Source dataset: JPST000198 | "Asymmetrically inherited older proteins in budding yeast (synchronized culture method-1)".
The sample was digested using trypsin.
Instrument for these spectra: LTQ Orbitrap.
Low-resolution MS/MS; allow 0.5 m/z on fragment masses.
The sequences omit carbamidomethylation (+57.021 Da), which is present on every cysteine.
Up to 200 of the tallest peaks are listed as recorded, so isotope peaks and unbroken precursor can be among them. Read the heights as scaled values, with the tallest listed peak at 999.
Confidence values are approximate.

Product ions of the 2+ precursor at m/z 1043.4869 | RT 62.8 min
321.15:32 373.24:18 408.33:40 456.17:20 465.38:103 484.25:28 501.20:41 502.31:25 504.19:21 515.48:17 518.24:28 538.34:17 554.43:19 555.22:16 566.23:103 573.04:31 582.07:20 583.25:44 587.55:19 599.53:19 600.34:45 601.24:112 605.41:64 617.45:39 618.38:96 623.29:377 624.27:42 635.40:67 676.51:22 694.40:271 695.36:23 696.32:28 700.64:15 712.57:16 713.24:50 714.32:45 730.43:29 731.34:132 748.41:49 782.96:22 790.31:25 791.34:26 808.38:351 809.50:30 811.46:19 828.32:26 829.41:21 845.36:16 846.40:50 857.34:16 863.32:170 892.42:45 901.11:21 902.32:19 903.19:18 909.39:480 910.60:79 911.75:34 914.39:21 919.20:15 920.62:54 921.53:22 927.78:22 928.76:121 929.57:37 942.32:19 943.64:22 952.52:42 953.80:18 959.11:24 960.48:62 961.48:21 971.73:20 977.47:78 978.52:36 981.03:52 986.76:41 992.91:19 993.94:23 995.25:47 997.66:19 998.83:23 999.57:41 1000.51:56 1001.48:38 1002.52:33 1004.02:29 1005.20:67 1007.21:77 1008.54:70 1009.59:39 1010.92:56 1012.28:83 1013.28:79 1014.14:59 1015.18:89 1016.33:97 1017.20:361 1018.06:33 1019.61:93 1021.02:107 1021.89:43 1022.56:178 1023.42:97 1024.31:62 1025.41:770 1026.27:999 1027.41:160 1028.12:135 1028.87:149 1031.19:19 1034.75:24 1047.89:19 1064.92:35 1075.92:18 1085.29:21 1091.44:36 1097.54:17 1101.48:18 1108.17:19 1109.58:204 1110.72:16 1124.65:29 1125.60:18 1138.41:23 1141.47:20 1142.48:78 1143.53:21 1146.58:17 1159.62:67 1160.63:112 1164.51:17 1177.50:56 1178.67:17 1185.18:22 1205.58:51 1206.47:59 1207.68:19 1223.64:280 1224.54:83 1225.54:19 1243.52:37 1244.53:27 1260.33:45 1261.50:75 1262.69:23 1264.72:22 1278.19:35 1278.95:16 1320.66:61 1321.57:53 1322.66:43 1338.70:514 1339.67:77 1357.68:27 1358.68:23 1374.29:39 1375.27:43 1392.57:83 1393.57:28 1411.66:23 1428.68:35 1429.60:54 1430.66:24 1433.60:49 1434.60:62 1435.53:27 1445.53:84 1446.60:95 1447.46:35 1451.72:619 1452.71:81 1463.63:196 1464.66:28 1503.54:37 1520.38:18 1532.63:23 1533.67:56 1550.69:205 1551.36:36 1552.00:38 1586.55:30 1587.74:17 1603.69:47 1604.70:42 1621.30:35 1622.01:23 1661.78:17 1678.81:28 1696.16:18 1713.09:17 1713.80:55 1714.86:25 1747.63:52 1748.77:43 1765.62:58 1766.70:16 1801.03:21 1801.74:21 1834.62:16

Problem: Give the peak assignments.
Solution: y3 +SSK at 321.15 | y4 +S at 408.33 | y5 +G at 465.38 | y6 +T at 566.23 | y7 +G at 623.29 | y8 +A at 694.40 | y9 +N at 808.38 | y10 +T at 909.39 | y11 +L at 1022.56 | y12 +S at 1109.58 | y13 +N at 1223.64 | y14 +D at 1338.70 | y15 +L at 1451.72 | y16 +V at 1550.69 | y17 +Y at 1713.80 | b6 at 635.40 | b7 +L at 748.41 | b8 +D at 863.32 | b9 +N at 977.47 | b11 +SL at 1177.50 | b13 +TN at 1392.57 | b14 +A at 1463.63 | b17 +GTG at 1678.81 | y9-NH3 at 791.34 | y13-H2O at 1205.58 | y14-H2O at 1320.66 | b5-H2O at 518.24 | b6-NH3 at 618.38 | b7-H2O at 730.43 | b7-NH3 at 731.34 | b8-NH3 at 846.40 | b9-NH3 at 960.48 | b11-H2O at 1159.62 | b11-NH3 at 1160.63 | b12-NH3 at 1261.50 | b14-H2O at 1445.53 | b14-NH3 at 1446.60 | b16-H2O at 1603.69 | y7 M+1 at 624.27 | y8 M+1 at 695.36 | y9 M+1 at 809.50 | b9-NH3 M+1 at 961.48 | b9 M+1 at 978.52 | y11 M+1 at 1023.42 | y12 M+1 at 1110.72 | b11 M+1 at 1178.67 | y13 M+1 at 1224.54 | b12-NH3 M+1 at 1262.69 | y14 M+1 at 1339.67 | b13 M+1 at 1393.57 | b14-NH3 M+1 at 1447.46 | y15 M+1 at 1452.71 | b14 M+1 at 1464.66 | y17 M+1 at 1714.86

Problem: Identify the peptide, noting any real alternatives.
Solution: NNGSYVLDNSLTNAGTGSSSK (prob. 99%)

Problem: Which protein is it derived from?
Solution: Ras-like protein 1 (RAS1, P01119), residues 208 to 228.

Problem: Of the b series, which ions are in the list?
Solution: b6, b7, b8, b9, b11, b13, b14 and b17.